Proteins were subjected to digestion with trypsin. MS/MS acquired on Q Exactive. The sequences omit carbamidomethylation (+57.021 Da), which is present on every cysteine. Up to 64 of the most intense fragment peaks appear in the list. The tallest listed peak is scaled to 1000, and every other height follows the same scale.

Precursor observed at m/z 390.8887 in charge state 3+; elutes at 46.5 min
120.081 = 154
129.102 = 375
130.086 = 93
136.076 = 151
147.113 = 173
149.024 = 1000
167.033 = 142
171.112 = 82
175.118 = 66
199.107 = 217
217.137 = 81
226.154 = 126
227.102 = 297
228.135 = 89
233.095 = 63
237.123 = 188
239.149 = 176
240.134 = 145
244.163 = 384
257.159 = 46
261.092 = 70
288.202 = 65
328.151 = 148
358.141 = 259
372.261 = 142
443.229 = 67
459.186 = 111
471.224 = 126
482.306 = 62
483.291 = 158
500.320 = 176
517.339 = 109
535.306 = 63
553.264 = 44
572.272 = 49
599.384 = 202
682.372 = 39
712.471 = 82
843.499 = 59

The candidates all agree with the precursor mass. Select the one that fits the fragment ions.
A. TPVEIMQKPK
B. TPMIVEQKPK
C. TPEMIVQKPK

It is C, TPEMIVQKPK.

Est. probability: 99%
Ions assigned: 129.10 is y1-H2O; 130.09 is y1-NH3; 147.11 is y1; 171.11 is a2; 199.11 is b2; 226.15 is y2-H2O; 244.16 is y2; 328.15 is b3; 358.14 is int(PEM); 372.26 is y3; 459.19 is b4; 471.22 is int(PEMI); 482.31 is y4-H2O; 483.29 is y4-NH3; 500.32 is y4; 535.31 is y9^2+; 572.27 is b5; 599.38 is y5; 712.47 is y6; 843.50 is y7